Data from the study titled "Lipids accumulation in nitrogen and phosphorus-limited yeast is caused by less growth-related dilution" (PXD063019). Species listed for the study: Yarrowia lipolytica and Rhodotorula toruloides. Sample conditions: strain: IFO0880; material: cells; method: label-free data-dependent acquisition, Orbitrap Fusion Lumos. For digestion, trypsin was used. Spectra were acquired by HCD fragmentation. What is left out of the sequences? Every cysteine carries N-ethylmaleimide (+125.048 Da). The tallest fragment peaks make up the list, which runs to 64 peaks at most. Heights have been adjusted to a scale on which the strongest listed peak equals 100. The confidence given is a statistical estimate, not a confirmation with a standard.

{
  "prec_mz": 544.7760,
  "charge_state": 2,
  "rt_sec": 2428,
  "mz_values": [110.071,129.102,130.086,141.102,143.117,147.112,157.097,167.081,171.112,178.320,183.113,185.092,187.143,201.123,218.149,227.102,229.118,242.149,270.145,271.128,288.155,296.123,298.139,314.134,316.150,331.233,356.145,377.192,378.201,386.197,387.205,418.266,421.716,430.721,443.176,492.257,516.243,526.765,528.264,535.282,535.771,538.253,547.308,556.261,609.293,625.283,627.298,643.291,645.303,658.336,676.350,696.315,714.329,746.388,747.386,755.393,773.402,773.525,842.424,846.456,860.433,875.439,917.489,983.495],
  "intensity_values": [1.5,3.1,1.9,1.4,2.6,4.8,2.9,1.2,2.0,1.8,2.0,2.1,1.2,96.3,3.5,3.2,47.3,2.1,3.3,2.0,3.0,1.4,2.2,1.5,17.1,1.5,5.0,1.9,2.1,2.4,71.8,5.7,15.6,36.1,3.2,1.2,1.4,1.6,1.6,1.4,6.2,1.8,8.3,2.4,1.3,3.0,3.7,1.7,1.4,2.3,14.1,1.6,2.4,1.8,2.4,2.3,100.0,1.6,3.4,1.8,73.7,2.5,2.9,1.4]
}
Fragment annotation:
147.112  y1 +K
218.149  y2 +A
331.233  y3 +L
418.266  y4 +S
547.308  y5 +E
676.350  y6 +E
773.402  y7 +P
387.205  y7^2+
860.433  y8 +S
430.721  y8^2+
229.118  b2 +DL
316.150  b3 +S
129.102  y1-H2O
130.086  y1-NH3
658.336  y6-H2O
755.393  y7-H2O
378.201  y7-H2O^2+
842.424  y8-H2O
421.716  y8-H2O^2+
298.139  b3-H2O
201.123  a2
288.155  a3
535.771  precursor-H2O^2+
157.097  int SP-CO
167.081  int SP-H2O
185.092  int SP
227.102  int PE
296.123  int SPE-H2O
314.134  int SPE
356.145  int PEE
443.176  int SPEE
556.261  int PEESL
627.298  int PEESLA
Best candidate: DLSPEESLAK 99%
Molecular formula: C46H77N11O19; Share of listed intensity explained: 90%; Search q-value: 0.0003; Measured neutral mass: 1087.537 Da; Residues whose order the peaks leave open: D1-L2